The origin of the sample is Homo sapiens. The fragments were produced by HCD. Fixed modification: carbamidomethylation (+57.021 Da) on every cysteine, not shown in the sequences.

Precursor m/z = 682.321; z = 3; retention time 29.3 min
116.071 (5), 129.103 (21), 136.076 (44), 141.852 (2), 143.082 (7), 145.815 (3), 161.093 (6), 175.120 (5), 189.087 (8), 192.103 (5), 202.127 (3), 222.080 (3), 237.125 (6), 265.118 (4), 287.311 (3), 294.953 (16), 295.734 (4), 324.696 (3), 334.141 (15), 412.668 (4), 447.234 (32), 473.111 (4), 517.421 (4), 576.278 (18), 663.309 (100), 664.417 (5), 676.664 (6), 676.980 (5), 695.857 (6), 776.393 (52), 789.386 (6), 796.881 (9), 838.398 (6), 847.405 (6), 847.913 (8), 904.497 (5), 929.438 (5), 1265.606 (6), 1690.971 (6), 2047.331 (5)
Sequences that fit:
1) STYTSDKDENKLSEASGGR (0.99)
Molecular formula: C82H133N25O36 | Monoisotopic mass: 2043.9345 Da | Observed mass: 2043.941 Da | Order not fixed by the main ion series: S1-T2, S5-D6, K7-N10, A15-G18
Assigned peaks: {"y7+": 663.309, "y8+": 776.393, "imm(Y)": 136.076, "y5+": 447.234, "y6+": 576.278, "b3-H2O+": 334.141, "y15++": 796.881, "y16++ isotope": 847.913, "b2+": 189.087, "y16++": 847.405, "int. TY-CO": 237.125, "y16-H2O++": 838.398, "a2+": 161.093, "y13++": 695.857, "y1+": 175.120, "y9+": 904.497, "int. TY": 265.118}